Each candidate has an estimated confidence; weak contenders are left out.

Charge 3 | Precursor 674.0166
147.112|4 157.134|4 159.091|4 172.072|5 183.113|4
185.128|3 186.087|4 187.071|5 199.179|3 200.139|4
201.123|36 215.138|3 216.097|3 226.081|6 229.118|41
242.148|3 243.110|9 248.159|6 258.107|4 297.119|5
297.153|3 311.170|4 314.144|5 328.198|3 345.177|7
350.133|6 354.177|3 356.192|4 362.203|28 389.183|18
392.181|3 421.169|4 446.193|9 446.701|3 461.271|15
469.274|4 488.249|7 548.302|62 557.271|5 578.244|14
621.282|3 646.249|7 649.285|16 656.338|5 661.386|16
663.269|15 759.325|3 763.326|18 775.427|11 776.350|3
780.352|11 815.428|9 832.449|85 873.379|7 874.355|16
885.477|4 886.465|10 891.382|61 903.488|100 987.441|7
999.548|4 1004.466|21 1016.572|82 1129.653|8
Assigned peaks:
147.112 → y1
248.159 → y2
362.203 → y3
461.271 → y4
548.302 → y5
661.386 → y6
775.427 → y7
832.449 → y8
903.488 → y9
1016.572 → y10
1129.653 → y11
229.118 → b2
392.181 → b3
578.244 → b5
649.285 → b6
763.326 → b7
891.382 → b8
1004.466 → b9
345.177 → y3-NH3
815.428 → y8-NH3
885.477 → y9-H2O
886.465 → y9-NH3
999.548 → y10-NH3
873.379 → b8-H2O
874.355 → b8-NH3
987.441 → b9-NH3
201.123 → a2
621.282 → a6
157.134 → internal-LA-CO
172.072 → internal-GN
185.128 → internal-LA
186.087 → internal-AN
187.071 → internal-GE
216.097 → internal-NT
242.148 → internal-QI
243.110 → internal-NQ
258.107 → internal-GEA
314.144 → internal-ANQ
350.133 → internal-EYG
356.192 → internal-NQI
421.169 → internal-YGEA
469.274 → internal-NQIL
Peptide: VEYGEANQILAGNISVNTK
Chance of being right: 99%
Other possibilities: n/a
Modified residues: none
Molecular formula: C87H142N24O31
Precursor error: +0.3 ppm
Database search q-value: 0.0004
Measured neutral mass: 2019.028 Da
Order taken from the database: V1-E2, G4-E5

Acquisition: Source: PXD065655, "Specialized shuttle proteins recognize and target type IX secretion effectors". Sample organism: Flavobacterium johnsoniae. Sample details: strain: CJ1827 (streptomycin-resistant derivative of ATCC 17061); material: cell lysate; medium: Casitone Yeast Extract (CYE); extract: anti-GFP co-immunoprecipitation after DSSO cross-linking. The digestion used trypsin. Analysis was carried out on Q Exactive Plus. Multiply charged fragments may be listed at their singly charged m/z, since the data were charge-deconvoluted.